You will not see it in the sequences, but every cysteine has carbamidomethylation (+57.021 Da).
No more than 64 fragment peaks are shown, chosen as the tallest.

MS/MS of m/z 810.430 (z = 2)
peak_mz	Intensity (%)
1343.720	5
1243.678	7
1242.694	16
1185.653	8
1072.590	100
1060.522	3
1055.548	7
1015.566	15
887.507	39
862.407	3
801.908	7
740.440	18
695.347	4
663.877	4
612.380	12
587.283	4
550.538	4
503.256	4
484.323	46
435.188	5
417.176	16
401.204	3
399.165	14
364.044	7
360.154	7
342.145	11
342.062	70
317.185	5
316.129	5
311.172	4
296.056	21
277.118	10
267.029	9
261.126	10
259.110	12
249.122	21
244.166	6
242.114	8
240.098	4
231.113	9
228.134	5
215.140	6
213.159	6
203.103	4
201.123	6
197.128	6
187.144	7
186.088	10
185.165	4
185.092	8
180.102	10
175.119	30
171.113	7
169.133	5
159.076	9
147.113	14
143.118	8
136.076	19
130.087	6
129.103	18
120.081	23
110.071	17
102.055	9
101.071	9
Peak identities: y1 at 175.119, y4 at 484.323, y5 at 612.380, y6 at 740.440, y7 at 887.507, y8 at 1015.566, y9 at 1072.590, y11 at 1242.694, b2 at 277.118, b4 at 435.188, b2-H2O at 259.110, b3-H2O at 360.154, b4-H2O at 417.176, b6-H2O at 587.283, b8-H2O at 862.407, a1 at 102.055, a2 at 249.122, p-NH3++ at 801.908, int(GL-CO) at 143.118, int(TG) at 159.076, int(GL) at 171.113, int(IV-CO) at 185.165, int(GQ) at 186.088, int(IV) at 213.159, int(GLG) at 228.134, Imm-Q at 101.071, Imm-F at 120.081
What it could be:
  EFTGLGQFQQPIVR | very high
Monoisotopic mass: 1618.8467 Da; Backbone bonds with an ion: 10 of 13; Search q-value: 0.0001; From protein: Cochlin isoform X1 (coch, A0AC58HMA5); Residues whose order the peaks leave open: E1-F2, P11-V13

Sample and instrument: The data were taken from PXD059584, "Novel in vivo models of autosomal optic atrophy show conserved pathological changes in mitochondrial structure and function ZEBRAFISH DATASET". Sampled organism(s): Danio rerio. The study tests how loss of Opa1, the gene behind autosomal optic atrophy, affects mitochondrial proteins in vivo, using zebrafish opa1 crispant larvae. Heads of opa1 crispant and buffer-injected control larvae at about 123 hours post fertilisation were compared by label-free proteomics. Sample details: material: larval heads. The proteins had been digested by trypsin. Measured on Q Exactive. Charge deconvolution was applied to those fragments whose charge was readable.